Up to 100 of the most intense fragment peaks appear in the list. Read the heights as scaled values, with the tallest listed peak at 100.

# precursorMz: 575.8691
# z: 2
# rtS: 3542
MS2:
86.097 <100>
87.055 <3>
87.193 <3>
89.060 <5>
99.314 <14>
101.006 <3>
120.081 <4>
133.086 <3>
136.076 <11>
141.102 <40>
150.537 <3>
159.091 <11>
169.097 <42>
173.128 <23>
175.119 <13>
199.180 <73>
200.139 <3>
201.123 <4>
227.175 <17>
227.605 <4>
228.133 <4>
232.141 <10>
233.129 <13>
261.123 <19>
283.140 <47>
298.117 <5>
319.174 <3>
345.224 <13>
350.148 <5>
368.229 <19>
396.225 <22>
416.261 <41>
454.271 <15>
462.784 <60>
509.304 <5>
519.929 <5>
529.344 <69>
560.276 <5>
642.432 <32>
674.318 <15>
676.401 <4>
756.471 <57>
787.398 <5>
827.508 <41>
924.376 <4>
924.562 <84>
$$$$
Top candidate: LLPANLLALGR [firm]
Mods: none
Calculated mass: 1149.7234 Da
Intensity explained: 81%
Bonds covered: 9 of 10
Protein: Putative ATP-dependent RNA helicase ECM32 (ECM32, P32644)
Protein's organism: Saccharomyces cerevisiae
Precursor neutral mass: 1149.724 Da
Annotation:
imm L/I 86.10
imm N 87.06
internal-PA-CO 141.10
internal-PA 169.10
y1 175.12
a2 199.18
internal-NL-CO 200.14
b2 227.18
internal-NL 228.13
y2 232.14
internal-PAN 283.14
y3 345.22
internal-LPAN 396.23
y4 416.26
y9-NH3++ 454.27
y9++ 462.78
b5 509.30
y5 529.34
y6 642.43
y7 756.47
y8 827.51
y9 924.56

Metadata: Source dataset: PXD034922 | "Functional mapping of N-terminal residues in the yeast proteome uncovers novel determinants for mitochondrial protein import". The sample analysed here came from Saccharomyces cerevisiae. Sample conditions: strain: BY4741; material: cells; genotype: ARD1-protein A tagged; treatment: bait Ard1p (NatA); extract: IgG affinity purification of translating ribosomes (sel-TRAP). Proteolysis: trypsin. Fragmentation by HCD; spectra measured on Q Exactive.